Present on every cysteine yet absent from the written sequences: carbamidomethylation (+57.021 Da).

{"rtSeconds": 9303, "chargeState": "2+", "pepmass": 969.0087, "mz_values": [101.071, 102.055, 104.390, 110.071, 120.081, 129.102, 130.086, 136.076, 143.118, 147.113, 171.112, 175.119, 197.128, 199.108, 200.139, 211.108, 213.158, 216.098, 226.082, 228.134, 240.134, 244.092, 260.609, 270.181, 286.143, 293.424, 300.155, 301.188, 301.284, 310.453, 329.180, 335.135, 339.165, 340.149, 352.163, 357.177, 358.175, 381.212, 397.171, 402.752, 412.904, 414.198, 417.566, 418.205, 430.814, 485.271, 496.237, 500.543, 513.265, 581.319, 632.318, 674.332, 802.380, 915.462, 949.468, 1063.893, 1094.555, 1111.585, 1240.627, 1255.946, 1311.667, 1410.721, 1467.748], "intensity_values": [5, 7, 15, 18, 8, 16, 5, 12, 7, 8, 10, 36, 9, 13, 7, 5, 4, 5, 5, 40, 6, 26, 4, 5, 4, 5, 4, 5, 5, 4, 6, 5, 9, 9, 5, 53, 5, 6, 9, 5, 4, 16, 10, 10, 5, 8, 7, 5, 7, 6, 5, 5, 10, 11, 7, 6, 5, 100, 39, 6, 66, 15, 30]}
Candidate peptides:
#1 INELGVAEPVIQQQGADR: high, 99%
Mods: none; Chemical formula: C82H137N25O29; Monoisotopic mass: 1936.0014 Da; Precursor error: +0.7 ppm; Bond coverage: 11 of 17; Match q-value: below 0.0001; Precursor neutral mass: 1936.003 Da; Order not fixed by the main ion series: I1-N2, P9-V10, G15-D17
Fragment assignments: 1111.585 is y10; 1311.667 is y12; 357.177 is b3; 228.134 is b2; 1240.627 is y11; 175.119 is y1; 1467.748 is y14; 244.092 is int(NE); 414.198 is int(NELG); 1410.721 is y13; 915.462 is y8; 418.205 is y4; 171.112 is int(LG); 802.380 is y7; 197.128 is int(PV); 339.165 is b3-18; 340.149 is b3-17; 102.055 is Imm-E; 200.139 is a2; 143.118 is int(LG-28); 329.180 is a3; 211.108 is b2-17; 1094.555 is y10-17; 101.071 is Imm-Q; 226.082 is int(NE-18); 270.181 is int(LGV); 216.098 is int(NE-28); 300.155 is int(ELG); 213.158 is int(VI)

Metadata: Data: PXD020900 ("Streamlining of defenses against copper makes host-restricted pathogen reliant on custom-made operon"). The biological material was derived from Bordetella bronchiseptica. Sample details: material: cells; medium: Stainer-Scholte medium. The proteins underwent trypsin digestion. Acquired on Q Exactive.